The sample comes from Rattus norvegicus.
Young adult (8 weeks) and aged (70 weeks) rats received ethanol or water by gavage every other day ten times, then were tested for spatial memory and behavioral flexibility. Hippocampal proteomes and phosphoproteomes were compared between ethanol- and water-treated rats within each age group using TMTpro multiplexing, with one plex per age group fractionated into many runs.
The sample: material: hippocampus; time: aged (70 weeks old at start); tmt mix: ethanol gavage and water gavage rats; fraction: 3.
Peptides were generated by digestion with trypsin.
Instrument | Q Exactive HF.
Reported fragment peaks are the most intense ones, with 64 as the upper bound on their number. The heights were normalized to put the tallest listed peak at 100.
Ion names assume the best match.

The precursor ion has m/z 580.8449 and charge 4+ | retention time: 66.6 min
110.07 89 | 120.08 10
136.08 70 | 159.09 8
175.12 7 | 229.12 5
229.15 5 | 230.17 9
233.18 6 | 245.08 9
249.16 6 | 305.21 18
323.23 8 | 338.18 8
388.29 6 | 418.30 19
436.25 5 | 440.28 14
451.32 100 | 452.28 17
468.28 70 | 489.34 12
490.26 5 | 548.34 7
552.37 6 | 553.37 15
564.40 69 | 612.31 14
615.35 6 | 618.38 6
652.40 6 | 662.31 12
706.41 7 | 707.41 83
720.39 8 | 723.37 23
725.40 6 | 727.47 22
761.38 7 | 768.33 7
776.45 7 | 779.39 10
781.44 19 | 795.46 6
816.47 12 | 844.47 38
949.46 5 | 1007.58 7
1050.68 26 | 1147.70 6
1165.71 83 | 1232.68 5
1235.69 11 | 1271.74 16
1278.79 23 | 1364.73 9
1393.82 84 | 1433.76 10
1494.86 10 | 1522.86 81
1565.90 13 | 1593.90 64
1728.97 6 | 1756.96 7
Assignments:
m/z 451.32: y1
m/z 1393.82: b7
m/z 1165.71: b5
m/z 1522.86: b8
m/z 136.08: immonium Y
m/z 564.40: y2
m/z 1593.90: b9
m/z 1050.68: b4
m/z 1278.79: b6
m/z 727.47: y3
m/z 418.30: b1
m/z 305.21: cleaved tag
m/z 1565.90: a9
m/z 489.34: b2
m/z 1494.86: a8
m/z 245.08: int(DE)
m/z 1756.96: b10
m/z 776.45: int(K[+304.2071]DLD)
m/z 548.34: int(K[+304.2071]D)
m/z 618.38: b3
m/z 1147.70: b5-H2O
m/z 1728.97: a10
m/z 229.12: int(DL)
Peptide matches:
  [+304.2071]-LAEK[+304.2071]DLDEAYLK[+304.2071] 0.99
Modified residues: a TMTpro tag on the N-terminus, a TMTpro tag on K4 and a TMTpro tag on K12 | Formula: C87[13C]21H177N17[15N]6O31 | Monoisotopic mass: 2319.3507 Da | Precursor error: -0.1 ppm | Share of listed intensity explained: 55% | From protein: Shisa family member 7 (Shisa7, D3ZPJ0) | Protein positions: 345-356 | Organism: Rattus norvegicus | Precursor neutral mass: 2319.350 Da